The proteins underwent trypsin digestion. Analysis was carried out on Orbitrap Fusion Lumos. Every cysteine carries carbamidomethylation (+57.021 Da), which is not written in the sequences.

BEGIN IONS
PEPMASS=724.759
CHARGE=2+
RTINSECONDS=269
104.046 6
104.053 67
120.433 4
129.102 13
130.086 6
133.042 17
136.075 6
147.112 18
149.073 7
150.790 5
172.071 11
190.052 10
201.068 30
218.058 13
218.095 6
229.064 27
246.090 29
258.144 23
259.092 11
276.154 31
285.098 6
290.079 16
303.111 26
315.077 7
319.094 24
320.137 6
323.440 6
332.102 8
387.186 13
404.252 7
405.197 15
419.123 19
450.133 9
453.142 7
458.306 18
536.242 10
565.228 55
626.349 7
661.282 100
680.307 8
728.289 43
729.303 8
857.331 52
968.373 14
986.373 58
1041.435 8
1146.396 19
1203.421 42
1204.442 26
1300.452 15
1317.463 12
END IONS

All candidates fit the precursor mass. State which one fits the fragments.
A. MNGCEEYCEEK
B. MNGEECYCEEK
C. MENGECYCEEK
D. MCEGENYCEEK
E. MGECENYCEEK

Best fit: A
Matched ions (b and y): 12 for A, 10 for B, 6 for C, 6 for D and 6 for E.

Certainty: high
Peaks accounted for: M immonium at 104.053 | y7+ at 986.373 | y4+ at 565.228 | y6+ at 857.331 | y5+ at 728.289 | y9+ at 1203.421 | y2+ at 276.154 | b2+ at 246.090 | b2-NH3+ at 229.064 | b3+ at 303.111 | y2-H2O+ at 258.144 | y8+ at 1146.396 | internal CEE at 419.123 | y1+ at 147.112 | C(cam) immonium at 133.042 | internal CE at 290.079 | y10-NH3+ at 1300.452 | y3+ at 405.197 | y3-H2O+ at 387.186 | internal GC at 218.058 | y1-H2O+ at 129.102 | y10+ at 1317.463 | internal NG at 172.071 | internal EE at 259.092 | internal NGC at 332.102 | internal EYC at 453.142 | b3-H2O+ at 285.098 | a2+ at 218.095 | y1-NH3+ at 130.086 | Y immonium at 136.075